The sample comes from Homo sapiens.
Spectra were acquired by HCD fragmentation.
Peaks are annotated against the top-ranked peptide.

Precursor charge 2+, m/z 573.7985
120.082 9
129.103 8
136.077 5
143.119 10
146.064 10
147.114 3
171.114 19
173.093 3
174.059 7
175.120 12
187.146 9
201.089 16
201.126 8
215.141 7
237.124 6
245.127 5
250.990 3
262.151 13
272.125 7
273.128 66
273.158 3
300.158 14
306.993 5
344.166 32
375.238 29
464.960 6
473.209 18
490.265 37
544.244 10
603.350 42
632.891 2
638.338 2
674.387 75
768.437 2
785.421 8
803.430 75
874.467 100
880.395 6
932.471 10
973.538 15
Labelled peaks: y1 = 175.120, y2 = 262.151, y3 = 375.238, y4 = 490.265, y5 = 603.350, y6 = 674.387, y7 = 803.430, y8 = 874.467, y9 = 973.538, b1 = 174.059, b2 = 273.128, b3 = 344.166, b4 = 473.209, b5 = 544.244, y2-NH3 = 245.127, y7-H2O = 785.421, a1 = 146.064, int VA-CO = 143.119, int VA = 171.114, int AE-CO = 173.093, int AE = 201.089, int IS = 201.126, int AEA = 272.125, int VAE = 300.158
Proposed peptide: (ac)-MVAEALDISR
Estimated confidence: 0.99
Mods: acetylation on the N-terminus; Molecular formula: C48H83N13O17S; Theoretical neutral mass: 1145.5751 Da; Precursor mass error: +6.4 ppm; Share of listed intensity explained: 88%; Bond coverage: 9 of 9; Precursor neutral mass: 1145.582 Da